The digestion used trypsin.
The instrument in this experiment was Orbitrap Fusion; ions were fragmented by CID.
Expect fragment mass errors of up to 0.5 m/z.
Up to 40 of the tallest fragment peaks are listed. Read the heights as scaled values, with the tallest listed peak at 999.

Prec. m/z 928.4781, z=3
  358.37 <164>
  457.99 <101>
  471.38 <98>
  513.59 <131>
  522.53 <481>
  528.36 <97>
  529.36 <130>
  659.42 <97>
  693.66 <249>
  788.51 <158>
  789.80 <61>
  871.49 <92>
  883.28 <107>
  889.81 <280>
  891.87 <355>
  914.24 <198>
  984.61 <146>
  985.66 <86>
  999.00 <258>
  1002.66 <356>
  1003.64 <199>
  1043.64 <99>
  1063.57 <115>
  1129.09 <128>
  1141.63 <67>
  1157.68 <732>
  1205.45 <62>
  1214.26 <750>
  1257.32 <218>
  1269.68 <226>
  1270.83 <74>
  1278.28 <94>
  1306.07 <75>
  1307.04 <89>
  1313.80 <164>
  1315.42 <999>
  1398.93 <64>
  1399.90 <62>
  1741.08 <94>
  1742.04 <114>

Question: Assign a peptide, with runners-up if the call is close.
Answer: [TMT6plex]-QLGMETLPGLEVQDEQQETRPR (0.99)

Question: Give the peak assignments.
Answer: b1 358.37, y7 2+ 457.99, b2 471.38, y8 2+ 522.53, b3 528.36, y4 529.36, b4 659.42, y11 2+ 693.66, b5 788.51, y15 2+ 891.87, b7-H2O 984.61, y17 2+ 999.00, b7 1002.66, b7 isotope 1003.64, y8 1043.64, y9-NH3 1141.63, y21-NH3 2+ 1205.45, y10-NH3 or b10 1269.68, b11 1398.93, b11 isotope 1399.90, b14 1741.08, b14 isotope 1742.04

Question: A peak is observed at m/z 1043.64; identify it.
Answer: That's y8 at m/z 1043.64, in other words the last 8 residues (EQQETRPR), charge 1+.

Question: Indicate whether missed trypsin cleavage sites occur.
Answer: Zero.